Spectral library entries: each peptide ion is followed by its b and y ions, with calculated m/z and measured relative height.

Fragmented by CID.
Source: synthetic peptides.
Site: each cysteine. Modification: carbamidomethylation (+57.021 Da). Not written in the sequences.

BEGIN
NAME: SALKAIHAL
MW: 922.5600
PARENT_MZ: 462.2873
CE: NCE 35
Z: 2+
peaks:
[361.221,1000] b(7)++
[396.740,800] b(8)++
[383.253,360] y(7)++
[721.436,250] b(7)
[524.319,200] y(5)
[652.414,190] y(6)
[453.282,170] y(4)
[340.198,140] y(3)
[584.377,140] b(6)
[203.139,110] y(2)
[765.498,90] y(7)
[418.771,60] y(8)++
[159.076,50] b(2)
[227.145,50] y(4)++
[272.160,50] b(3)
[326.711,50] y(6)++
[471.293,40] b(5)
[400.255,20] b(4)
[792.473,20] b(8)
END

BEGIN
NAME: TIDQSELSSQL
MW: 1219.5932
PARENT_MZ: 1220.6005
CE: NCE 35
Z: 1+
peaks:
[1089.506,1000] b(10)
[787.383,520] b(7)
[874.415,350] b(8)
[961.447,310] b(9)
[674.299,200] b(6)
[1006.469,180] y(9)
[763.383,90] y(7)
[676.351,70] y(6)
[547.309,50] y(5)
[545.257,40] b(5)
[891.442,40] y(8)
[458.225,30] b(4)
[347.193,10] y(3)
END

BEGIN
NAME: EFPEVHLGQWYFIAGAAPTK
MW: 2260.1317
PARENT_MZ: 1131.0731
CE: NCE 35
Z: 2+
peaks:
[993.018,1000] y(18)++
[1409.721,625] y(13)
[1038.562,438] y(10)
[1066.552,344] y(19)++
[830.436,312] y(15)++
[1522.805,297] y(14)
[852.425,266] b(7)
[1659.864,266] y(15)
[1224.641,203] y(11)
[767.362,172] b(12)++
[879.970,172] y(16)++
[615.346,141] y(7)
[1058.020,141] b(19)++
[544.309,109] y(6)
[875.499,109] y(9)
[1037.505,109] b(9)
[345.213,94] y(3)
[416.250,94] y(4)
[739.341,94] b(6)
[1916.933,94] b(17)
[728.430,78] y(8)
[1223.584,78] b(10)
[1352.700,78] y(12)
[1386.648,78] b(11)
[1646.800,78] b(13)
[1845.896,78] b(16)
[1533.716,62] b(12)
[761.906,47] y(14)++
[909.446,47] b(8)
[944.491,47] y(17)++
[958.970,47] b(17)++
[1007.497,47] b(18)++
[1717.837,47] b(14)
[487.287,31] y(5)
[503.214,31] b(4)
[602.282,31] b(5)
[693.828,31] b(11)++
[705.364,31] y(13)++
[823.904,31] b(13)++
[859.422,31] b(14)++
[887.933,31] b(15)++
[923.452,31] b(16)++
[1758.933,31] y(16)
[612.296,16] b(10)++
[1887.975,16] y(17)
END

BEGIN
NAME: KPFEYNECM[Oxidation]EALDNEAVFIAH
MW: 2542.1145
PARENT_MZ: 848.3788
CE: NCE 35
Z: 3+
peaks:
[1015.484,1000] y(9)
[822.339,660] b(13)++
[943.882,640] b(15)++
[764.826,620] b(12)++
[1028.935,590] b(17)++
[487.266,570] y(4)
[657.372,550] y(6)
[708.284,520] b(11)++
[1128.568,470] y(10)
[900.457,350] y(8)
[586.335,310] y(5)
[1102.469,310] b(18)++
[1159.011,290] b(19)++
[979.401,270] b(16)++
[786.414,240] y(7)
[672.765,230] b(10)++
[1021.435,220] y(17)++
[879.361,180] b(14)++
[1194.530,170] b(20)++
[1199.605,170] y(11)
[665.329,130] b(5)
[908.415,130] b(7)
[340.198,110] y(3)
[502.266,90] b(4)
[779.372,80] b(6)
[818.361,80] y(14)++
[608.244,70] b(9)++
[1068.446,70] b(8)
[1415.561,70] b(11)
[738.345,60] y(13)++
[1344.524,60] b(10)
[564.788,40] y(10)++
[600.306,40] y(11)++
[939.904,40] y(16)++
[1085.956,40] y(18)++
[1215.481,40] b(9)
[1328.648,40] y(12)
[373.223,30] b(3)
[454.711,30] b(7)++
[882.882,30] y(15)++
[508.246,20] y(9)++
[1528.645,20] b(12)
[390.190,10] b(6)++
[1643.672,10] b(13)
END

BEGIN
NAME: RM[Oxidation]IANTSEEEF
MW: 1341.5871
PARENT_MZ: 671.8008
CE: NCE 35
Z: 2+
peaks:
[589.261,1000] b(10)++
[524.740,280] b(9)++
[1048.473,230] b(9)
[919.430,220] b(8)
[553.214,180] y(4)
[640.246,110] y(5)
[703.356,100] b(6)
[790.388,100] b(7)
[488.265,90] b(4)
[602.308,90] b(5)
[1177.515,70] b(10)
[855.337,50] y(7)
[295.129,40] y(2)
[417.228,40] b(3)
[741.294,40] y(6)
[424.171,30] y(3)
[460.219,30] b(8)++
[926.374,30] y(8)
[352.181,10] b(6)++
[395.697,10] b(7)++
END

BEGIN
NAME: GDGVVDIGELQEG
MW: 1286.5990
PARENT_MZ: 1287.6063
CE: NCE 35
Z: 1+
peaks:
[1212.574,1000] b(12)
[955.473,620] b(10)
[1083.532,500] b(11)
[656.325,260] b(7)
[842.389,260] b(9)
[860.400,180] y(8)
[632.289,140] y(6)
[745.373,140] y(7)
[959.468,90] y(9)
[543.241,60] b(6)
[1115.558,50] y(11)
[1058.536,30] y(10)
[428.214,20] b(5)
[713.346,20] b(8)
[1230.585,20] y(12)
[575.267,10] y(5)
END

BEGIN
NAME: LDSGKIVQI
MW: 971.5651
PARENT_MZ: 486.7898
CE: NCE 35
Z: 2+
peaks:
[421.243,1000] b(8)++
[744.461,913] y(7)
[841.478,768] b(8)
[229.118,565] b(2)
[430.248,565] y(8)++
[713.419,551] b(7)
[260.160,290] y(2)
[373.172,261] b(4)
[472.313,159] y(4)
[614.351,159] b(6)
[657.429,145] y(6)
[859.488,145] y(8)
[359.229,116] y(3)
[501.267,101] b(5)
[600.408,72] y(5)
[316.150,58] b(3)
[357.213,58] b(7)++
[251.137,43] b(5)++
[329.218,29] y(6)++
[300.708,14] y(5)++
END

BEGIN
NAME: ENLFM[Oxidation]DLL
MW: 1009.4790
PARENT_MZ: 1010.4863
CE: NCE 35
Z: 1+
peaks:
[879.392,1000] b(7)
[766.308,140] b(6)
[654.317,110] y(5)
[651.281,90] b(5)
[507.248,80] y(4)
[767.401,70] y(6)
[504.245,20] b(4)
END

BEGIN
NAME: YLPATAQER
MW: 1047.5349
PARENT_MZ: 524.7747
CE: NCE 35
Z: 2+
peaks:
[386.701,1000] y(7)++
[772.395,290] y(7)
[277.155,80] b(2)
[503.257,40] y(4)
[604.305,30] y(5)
[175.119,10] y(1)
[432.220,10] y(3)
[445.245,10] b(4)
[675.342,10] y(6)
END